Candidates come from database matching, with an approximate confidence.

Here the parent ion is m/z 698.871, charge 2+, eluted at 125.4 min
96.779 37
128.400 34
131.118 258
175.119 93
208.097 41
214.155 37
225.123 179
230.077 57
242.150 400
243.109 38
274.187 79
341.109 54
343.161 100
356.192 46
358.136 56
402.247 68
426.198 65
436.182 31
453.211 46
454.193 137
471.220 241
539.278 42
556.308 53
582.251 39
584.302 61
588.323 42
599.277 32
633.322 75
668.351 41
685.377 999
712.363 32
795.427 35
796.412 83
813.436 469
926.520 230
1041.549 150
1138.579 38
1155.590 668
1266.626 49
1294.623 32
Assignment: LQNDIQPWQVR
Posterior probability: 0.65
Other contenders: IQNDIQPWQVR, probability 0.35
The I/L forms fit the peaks equally well.
Observed mass: 1395.727 Da
Peaks accounted for, assuming the first: y5 at 685.377; y9 at 1155.590; y6 at 813.436; b2 at 242.150; b4 at 471.220; y7 at 926.520; b2-NH3 at 225.123; y8 at 1041.549; b4-NH3 at 454.193; internal NDI at 343.161; y1 at 175.119; y6-NH3 at 796.412; y2 at 274.187; y10-H2O 2+ at 633.322; y3 at 402.247; b5 at 584.302; internal ND at 230.077; internal QND at 358.136; a5 at 556.308; y10-NH3 at 1266.626; b4-H2O at 453.211; b3 at 356.192; y4 at 588.323; y5-NH3 at 668.351; internal QN at 243.109; a2 at 214.155; b6 at 712.363

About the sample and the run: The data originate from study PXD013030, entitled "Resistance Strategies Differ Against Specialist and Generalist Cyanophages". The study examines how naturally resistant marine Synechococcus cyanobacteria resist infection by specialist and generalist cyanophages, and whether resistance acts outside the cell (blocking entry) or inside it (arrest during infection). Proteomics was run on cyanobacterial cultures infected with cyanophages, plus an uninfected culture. Digested with trypsin. Spectra from Q Exactive, fragmentation method HCD.